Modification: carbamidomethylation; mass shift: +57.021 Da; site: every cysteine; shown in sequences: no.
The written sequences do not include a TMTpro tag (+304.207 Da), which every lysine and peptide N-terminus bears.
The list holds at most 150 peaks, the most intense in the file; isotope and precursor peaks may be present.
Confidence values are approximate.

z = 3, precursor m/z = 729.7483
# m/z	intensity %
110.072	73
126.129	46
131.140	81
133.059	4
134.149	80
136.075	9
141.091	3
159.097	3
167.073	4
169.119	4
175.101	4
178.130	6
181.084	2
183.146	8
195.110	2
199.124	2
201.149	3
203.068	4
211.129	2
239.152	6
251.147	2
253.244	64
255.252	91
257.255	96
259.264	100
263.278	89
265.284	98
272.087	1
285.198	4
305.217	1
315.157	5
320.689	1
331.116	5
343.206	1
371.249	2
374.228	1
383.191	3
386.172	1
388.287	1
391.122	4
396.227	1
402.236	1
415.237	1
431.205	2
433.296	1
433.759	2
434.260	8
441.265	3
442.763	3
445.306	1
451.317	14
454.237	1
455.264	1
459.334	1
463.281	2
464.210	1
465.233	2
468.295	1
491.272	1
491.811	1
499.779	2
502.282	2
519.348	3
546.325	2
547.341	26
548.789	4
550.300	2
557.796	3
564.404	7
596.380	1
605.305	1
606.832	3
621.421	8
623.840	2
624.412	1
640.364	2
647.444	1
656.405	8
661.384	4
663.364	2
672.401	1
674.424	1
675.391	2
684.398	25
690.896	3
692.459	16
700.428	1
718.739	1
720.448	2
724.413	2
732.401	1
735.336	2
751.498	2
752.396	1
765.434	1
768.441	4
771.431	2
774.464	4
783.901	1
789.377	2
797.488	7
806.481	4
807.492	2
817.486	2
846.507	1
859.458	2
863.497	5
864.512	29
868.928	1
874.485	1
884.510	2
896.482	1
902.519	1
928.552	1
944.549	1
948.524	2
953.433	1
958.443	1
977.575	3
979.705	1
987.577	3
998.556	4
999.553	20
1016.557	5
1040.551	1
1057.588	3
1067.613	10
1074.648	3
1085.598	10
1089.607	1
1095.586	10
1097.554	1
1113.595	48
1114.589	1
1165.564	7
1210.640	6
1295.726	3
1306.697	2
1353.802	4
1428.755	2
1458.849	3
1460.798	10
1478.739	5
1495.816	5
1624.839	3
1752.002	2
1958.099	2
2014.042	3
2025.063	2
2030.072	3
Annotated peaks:
- y1 +K, 451.317
- y2 +L, 564.404
- y3 +G, 621.421
- y4 +A, 692.459
- y6 +GD, 864.512
- y8 +PL, 1074.648
- b1 +E, 434.260
- b2 +L, 547.341
- b3 +H, 684.398
- b4 +L, 797.488
- b5 +S, 884.510
- b5(2+), 442.763
- b6 +D, 999.553
- b7 +N, 1113.595
- b8 +P, 1210.640
- b12(2+), 783.901
- y6-H2O, 846.507
- b5-H2O(2+), 433.759
- b6-H2O(2+), 491.272
- b7-H2O, 1095.586
- b7-NH3(2+), 548.789
- b9-NH3, 1306.697
- b11-NH3, 1478.739
- a2, 519.348
- a3, 656.405
- a7, 1085.598
- internal PLGD, 383.191
- immonium H, 110.072
- whole tag, 305.217
- reporter ion, 126.129
- reporter ion, 131.140
- reporter ion, 134.149
- b7+i, 1114.589
Match: ELHLSDNPLGDAGLK (prob. 0.99)
Elemental formula: C84[13C]14H161N21[15N]4O30 | Calculated mass: 2186.2192 Da | Bond coverage: 13 of 14 | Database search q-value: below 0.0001

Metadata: The specimen is from Cricetulus griseus. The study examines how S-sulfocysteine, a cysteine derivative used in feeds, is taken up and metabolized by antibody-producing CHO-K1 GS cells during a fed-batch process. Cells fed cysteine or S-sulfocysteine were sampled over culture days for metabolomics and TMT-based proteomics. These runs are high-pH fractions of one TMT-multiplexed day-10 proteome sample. The sample: run type: fraction series; strain: CHO-K1 GS; material: cells; extract: tryptic peptides, high pH reversed-phase fraction; fraction: fraction 3. The proteins were cleaved with trypsin. MS/MS acquired on timsTOF Pro.